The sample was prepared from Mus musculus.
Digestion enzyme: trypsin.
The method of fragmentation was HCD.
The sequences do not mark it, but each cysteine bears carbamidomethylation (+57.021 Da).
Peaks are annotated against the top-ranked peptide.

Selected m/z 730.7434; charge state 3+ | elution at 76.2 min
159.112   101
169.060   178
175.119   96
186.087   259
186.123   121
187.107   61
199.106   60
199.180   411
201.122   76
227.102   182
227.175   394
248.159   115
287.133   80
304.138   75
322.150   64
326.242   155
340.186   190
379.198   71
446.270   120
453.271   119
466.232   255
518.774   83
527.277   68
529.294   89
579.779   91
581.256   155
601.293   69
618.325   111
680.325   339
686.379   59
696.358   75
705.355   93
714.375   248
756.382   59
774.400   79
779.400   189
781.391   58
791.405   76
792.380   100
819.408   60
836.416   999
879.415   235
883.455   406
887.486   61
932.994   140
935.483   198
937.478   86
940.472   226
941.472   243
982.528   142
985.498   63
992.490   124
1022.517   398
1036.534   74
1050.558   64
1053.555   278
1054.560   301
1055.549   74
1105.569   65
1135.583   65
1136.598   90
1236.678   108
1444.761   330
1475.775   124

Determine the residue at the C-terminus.
Arginine [R].

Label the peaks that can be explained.
175.119 y1; 186.123 y3-H2O^2+; 199.180 a2; 227.175 b2; 304.138 internal PSH-H2O; 322.150 internal PSH; 326.242 b3; 340.186 internal PEL; 446.270 y4; 453.271 internal PELL; 601.293 y6-NH3; 618.325 y6; 705.355 y7; 714.375 y14-NH3^2+; 791.405 y15^2+; 792.380 y8; 879.415 y9; 883.455 y17^2+; 932.994 y18^2+; 982.528 y19^2+; 992.490 y10; 1105.569 y11; 1444.761 y14

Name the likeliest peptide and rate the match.
ILVVPSHPELLLSSSGDGTLR
Match probability: 99%

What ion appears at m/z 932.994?
m/z 932.994 is y18^2+: the last 18 residues (VPSHPELLLSSSGDGTLR), charge 2+.

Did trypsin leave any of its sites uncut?
Missed cleavages: none.